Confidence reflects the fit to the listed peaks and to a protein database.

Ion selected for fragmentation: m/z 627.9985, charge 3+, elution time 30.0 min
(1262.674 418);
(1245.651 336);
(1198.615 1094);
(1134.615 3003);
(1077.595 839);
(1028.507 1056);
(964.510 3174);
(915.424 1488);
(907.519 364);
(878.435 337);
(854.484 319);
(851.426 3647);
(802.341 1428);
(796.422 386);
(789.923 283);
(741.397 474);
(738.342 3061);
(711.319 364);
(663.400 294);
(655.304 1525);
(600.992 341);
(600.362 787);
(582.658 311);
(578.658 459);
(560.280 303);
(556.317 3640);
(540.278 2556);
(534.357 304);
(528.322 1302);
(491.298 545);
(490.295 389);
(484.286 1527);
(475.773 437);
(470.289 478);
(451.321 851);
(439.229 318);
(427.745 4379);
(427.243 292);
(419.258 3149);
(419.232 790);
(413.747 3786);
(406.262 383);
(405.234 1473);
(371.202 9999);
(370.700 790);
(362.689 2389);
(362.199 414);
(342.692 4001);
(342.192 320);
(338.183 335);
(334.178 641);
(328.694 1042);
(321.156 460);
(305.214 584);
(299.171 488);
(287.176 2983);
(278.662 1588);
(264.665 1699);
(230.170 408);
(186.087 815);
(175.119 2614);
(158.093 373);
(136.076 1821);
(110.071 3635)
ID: [TMTpro]-NHQGLLLM[Dioxidation]DTTFR
Confidence: 0.85
Chemical formula: C75[13C]7H133N21[15N]2O25S
Monoisotopic mass: 1880.9739 Da
Error: -0.1 ppm
Intensity explained: 54%
Bonds covered: 8 of 12
Assignments: 110.071 = immonium H, 158.093 = y1-NH3, 175.119 = y1, 186.087 = internal QG, 278.662 = b2++, 299.171 = internal QGL, 305.214 = tag ion, 334.178 = b3-NH3++, 342.692 = b3++, 362.199 = b4-H2O++, 362.689 = b4-NH3++, 371.202 = b4++, 419.232 = b5-NH3++, 419.258 = b1, 427.745 = b5++, 475.773 = b6-NH3++, 484.286 = b6++, 528.322 = a2, 556.317 = b2, 741.397 = b4, 802.341 = y6, 854.484 = b5, 915.424 = y7, 1028.507 = y8, 1198.615 = y10

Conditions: The specimen is from Mus musculus. Experimental condition: extract: streptavidin-enriched biotinylated proteins; fraction: fraction 5. The peptides come from proteins digested with trypsin. The fragments were produced by HCD.